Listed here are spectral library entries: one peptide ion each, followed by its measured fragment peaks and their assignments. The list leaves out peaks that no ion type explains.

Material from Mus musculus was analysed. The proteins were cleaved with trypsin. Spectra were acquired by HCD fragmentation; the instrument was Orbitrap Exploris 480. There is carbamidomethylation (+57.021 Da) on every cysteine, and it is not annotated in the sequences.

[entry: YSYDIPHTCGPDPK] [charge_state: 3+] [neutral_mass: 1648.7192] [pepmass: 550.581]
| m/z | Abund % | label |
| :-: | :-: | :-: |
| 110.07 | 4 | imm(H) |
| 129.10 | 10 | y_1-H2O |
| 130.09 | 3 | y_1-NH3 |
| 136.08 | 100 | imm(Y) |
| 147.11 | 7 | y_1 |
| 201.12 | 6 | int(DI-CO) |
| 223.11 | 13 | a_2 |
| 226.15 | 4 | y_2-H2O |
| 229.12 | 2 | int(DI) |
| 244.17 | 34 | y_2 |
| 251.10 | 8 | b_2 |
| 279.10 | 3 | int(YD) |
| 366.13 | 7 | int(SYD) |
| 504.73 | 7 | y_9^2 |
| 561.28 | 1 | y_10^2 |
| 700.32 | 3 | y_12^2 |
| 743.84 | 3 | y_13^2 |
| 774.35 | 2 | y_7 |
| 1008.46 | 9 | y_9 |
END
Certainty: 0.99